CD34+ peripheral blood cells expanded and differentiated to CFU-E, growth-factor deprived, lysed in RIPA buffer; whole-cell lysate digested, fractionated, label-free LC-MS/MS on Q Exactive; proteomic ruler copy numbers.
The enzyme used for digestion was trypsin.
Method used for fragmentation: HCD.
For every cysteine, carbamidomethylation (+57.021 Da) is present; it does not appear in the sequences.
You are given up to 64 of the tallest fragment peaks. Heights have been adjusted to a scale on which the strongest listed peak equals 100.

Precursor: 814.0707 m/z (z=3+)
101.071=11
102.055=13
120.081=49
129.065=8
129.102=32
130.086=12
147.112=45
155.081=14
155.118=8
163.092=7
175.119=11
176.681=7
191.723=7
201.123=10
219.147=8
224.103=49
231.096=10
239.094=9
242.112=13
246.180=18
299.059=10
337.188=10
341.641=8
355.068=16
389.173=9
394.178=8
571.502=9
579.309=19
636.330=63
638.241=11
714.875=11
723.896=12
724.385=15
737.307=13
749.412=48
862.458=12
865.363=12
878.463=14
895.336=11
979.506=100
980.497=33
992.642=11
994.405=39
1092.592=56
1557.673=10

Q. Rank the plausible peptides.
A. VFM[Oxidation]EDVGAEPGSILTELGGFEVK
Match probability: 99%
Next best: nothing close

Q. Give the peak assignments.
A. 101.071 -> GA-CO internal | 102.055 -> E immonium | 120.081 -> F immonium | 129.065 -> GA internal | 129.102 -> y1-H2O | 130.086 -> y1-NH3 | 147.112 -> y1 | 155.081 -> PG internal | 201.123 -> SI internal | 219.147 -> a2 | 224.103 -> PGS-H2O internal | 231.096 -> TE internal | 242.112 -> PGS internal | 246.180 -> y2 | 394.178 -> b3 | 579.309 -> y5 | 636.330 -> y6 | 638.241 -> b5 | 714.875 -> y14-H2O++ | 723.896 -> y14++ | 737.307 -> b6 | 749.412 -> y7 | 865.363 -> b8 | 878.463 -> y8 | 979.506 -> y9 | 994.405 -> b9 | 1092.592 -> y10

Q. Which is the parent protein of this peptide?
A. E3 ubiquitin-protein ligase UBR5 (UBR5, O95071), residues 2199 to 2221.